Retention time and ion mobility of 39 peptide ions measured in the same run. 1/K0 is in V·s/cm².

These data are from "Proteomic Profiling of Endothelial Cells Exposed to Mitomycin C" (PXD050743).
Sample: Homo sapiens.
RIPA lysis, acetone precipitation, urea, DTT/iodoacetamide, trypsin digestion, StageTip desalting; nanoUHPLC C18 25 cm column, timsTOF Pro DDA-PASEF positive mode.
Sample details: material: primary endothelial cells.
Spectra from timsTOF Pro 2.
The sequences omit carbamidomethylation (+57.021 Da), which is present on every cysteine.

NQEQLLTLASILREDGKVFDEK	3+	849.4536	56.8	1.062
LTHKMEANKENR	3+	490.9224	5.2	0.792
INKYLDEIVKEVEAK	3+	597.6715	46.3	0.847
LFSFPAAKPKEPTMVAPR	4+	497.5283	33.5	0.898
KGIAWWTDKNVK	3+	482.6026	22.8	0.771
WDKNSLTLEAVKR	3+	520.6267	22.8	0.832
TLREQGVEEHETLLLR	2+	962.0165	23.5	1.165
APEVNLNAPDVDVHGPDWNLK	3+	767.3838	43.1	0.940
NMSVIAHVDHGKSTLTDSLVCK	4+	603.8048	27.0	0.858
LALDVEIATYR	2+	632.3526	42.7	0.929
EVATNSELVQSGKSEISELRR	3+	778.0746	26.5	1.025
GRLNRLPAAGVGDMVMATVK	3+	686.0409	38.4	0.913
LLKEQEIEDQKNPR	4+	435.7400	10.5	0.783
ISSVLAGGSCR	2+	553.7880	14.5	0.849
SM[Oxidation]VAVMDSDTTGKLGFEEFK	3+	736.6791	39.1	0.892
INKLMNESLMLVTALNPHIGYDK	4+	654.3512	57.1	0.943
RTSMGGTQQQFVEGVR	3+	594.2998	17.3	0.845
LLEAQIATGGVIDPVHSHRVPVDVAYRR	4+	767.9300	36.5	0.974
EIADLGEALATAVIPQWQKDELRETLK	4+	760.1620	59.8	1.007
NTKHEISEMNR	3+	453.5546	6.6	0.793
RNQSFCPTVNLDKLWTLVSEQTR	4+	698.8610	58.6	0.922
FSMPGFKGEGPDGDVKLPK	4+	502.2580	35.5	0.812
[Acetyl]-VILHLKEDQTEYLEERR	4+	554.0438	38.5	0.819
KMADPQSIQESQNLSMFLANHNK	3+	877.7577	36.7	1.061
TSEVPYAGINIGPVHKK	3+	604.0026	26.1	0.917
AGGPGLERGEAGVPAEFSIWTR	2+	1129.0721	46.4	1.222
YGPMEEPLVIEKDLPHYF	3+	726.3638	57.0	0.896
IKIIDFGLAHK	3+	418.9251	34.1	0.743
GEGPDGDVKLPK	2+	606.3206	14.4	0.922
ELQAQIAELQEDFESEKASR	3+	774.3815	46.0	0.987
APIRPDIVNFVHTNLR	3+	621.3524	40.5	0.915
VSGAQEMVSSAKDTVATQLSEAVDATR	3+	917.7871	51.4	1.007
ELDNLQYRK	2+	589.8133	12.1	0.913
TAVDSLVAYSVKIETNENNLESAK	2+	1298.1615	46.8	1.438
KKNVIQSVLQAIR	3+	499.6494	41.7	0.788
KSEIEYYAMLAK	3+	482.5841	31.4	0.755
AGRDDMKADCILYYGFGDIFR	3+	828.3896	56.8	1.003
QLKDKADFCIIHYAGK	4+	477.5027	23.7	0.803
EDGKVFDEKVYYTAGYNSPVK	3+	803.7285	28.2	0.942